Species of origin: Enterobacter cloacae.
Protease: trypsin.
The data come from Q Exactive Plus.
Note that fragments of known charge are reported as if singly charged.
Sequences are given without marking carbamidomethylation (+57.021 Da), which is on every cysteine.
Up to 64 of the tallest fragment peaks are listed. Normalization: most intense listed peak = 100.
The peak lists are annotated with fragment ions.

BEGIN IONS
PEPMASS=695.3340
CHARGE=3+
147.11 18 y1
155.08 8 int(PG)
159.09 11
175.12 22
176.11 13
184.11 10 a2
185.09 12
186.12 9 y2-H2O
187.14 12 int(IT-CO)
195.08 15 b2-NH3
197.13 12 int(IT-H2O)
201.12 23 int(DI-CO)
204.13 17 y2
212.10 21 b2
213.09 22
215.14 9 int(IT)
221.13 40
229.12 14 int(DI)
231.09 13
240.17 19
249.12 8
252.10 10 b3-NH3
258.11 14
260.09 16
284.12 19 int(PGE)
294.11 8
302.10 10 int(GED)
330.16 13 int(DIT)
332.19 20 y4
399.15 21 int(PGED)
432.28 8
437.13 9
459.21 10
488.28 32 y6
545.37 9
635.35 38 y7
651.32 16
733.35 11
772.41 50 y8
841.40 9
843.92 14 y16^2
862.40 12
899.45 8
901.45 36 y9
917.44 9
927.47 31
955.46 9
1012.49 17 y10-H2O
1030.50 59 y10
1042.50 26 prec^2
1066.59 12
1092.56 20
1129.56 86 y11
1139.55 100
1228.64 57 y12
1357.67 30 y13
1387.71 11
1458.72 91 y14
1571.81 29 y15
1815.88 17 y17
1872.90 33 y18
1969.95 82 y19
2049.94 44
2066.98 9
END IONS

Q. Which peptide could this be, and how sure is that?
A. NPGEDITEVVEEHFGVGAGK [firm]